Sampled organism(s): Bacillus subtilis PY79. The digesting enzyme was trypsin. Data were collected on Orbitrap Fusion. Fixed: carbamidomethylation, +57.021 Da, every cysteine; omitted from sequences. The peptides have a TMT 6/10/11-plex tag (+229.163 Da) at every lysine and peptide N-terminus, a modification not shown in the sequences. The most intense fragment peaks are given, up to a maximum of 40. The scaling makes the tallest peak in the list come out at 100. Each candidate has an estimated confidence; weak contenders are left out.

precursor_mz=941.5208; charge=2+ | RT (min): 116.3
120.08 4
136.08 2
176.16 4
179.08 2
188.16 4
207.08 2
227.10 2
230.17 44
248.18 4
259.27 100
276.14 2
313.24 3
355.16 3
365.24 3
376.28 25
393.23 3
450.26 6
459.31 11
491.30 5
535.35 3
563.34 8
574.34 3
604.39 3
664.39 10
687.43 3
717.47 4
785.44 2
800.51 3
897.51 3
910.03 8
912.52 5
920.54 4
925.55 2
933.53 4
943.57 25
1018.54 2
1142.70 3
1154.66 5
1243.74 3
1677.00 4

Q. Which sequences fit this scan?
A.
#1 YGLTPEQIIDM(ox)K 95%
#2 YGLTPEQIIM(ox)DK 5%

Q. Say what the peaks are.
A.
230.17  intact tag
376.28  y1
459.31  y2-64
664.39  b4
563.34  b3
450.26  b2
1154.66  y8-64
574.34  y3-64
535.35  a3
393.23  b1
800.51  y5-64
687.43  y4-64
365.24  a1
136.08  immonium Y
1018.54  b7

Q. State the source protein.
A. DNA polymerase I (polA, O34996), residues 171 to 182.